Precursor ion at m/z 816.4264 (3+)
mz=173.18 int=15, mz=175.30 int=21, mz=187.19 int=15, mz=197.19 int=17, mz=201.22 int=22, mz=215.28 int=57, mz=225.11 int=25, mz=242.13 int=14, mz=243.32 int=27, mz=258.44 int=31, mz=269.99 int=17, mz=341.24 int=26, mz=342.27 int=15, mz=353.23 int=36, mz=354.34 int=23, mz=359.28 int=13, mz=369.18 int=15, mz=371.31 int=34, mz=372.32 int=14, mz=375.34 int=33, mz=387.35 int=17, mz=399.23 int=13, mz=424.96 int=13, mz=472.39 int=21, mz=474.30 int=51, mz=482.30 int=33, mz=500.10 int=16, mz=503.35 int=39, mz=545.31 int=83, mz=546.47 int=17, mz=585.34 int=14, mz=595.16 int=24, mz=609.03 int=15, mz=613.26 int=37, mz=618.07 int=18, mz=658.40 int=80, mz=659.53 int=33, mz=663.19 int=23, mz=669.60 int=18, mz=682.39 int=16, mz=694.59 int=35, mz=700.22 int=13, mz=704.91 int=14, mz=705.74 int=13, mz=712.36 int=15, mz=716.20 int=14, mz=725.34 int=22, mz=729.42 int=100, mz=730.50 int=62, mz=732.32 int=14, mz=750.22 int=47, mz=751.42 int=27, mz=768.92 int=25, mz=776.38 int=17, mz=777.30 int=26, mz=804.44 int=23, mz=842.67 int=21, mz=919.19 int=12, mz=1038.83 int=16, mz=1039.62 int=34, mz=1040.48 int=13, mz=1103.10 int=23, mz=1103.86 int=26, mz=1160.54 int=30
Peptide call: ELQELVQAQAASGEELALAVAER with a sodium ion in place of a proton (+21.982 Da) (unlocalised) - probable, 90%
Protein match: Retinaldehyde-binding protein 1 (Rlbp1, Q9Z275)
Organism: Mus musculus
Matched peaks: 175.30 = y1, 215.28 = a2, 225.11 = b2-H2O, 243.32 = b2, 353.23 = b3-H2O, 371.31 = b3, 375.34 = y3, 474.30 = y4, 482.30 = b4-H2O, 500.10 = b4, 545.31 = y5, 546.47 = y5 13C, 585.34 = a5, 613.26 = b5, 658.40 = y6, 659.53 = y6 13C, 669.60 = y13^2, 704.91 = y14^2, 712.36 = b6, 729.42 = y7, 768.92 = y15^2, 804.44 = y16^2, 842.67 = y8, 1103.10 = y21^2

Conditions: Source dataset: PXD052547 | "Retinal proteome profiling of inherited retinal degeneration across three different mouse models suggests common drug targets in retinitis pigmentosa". The biological material was derived from Mus musculus. Recorded for this sample: material: retina; genotype: RhoP23H/WT heterozygous; health: retinitis pigmentosa model (autosomal dominant). The protease used was trypsin. Setup: Orbitrap Fusion Lumos, HCD. Fragment m/z values are accurate only to about 0.5.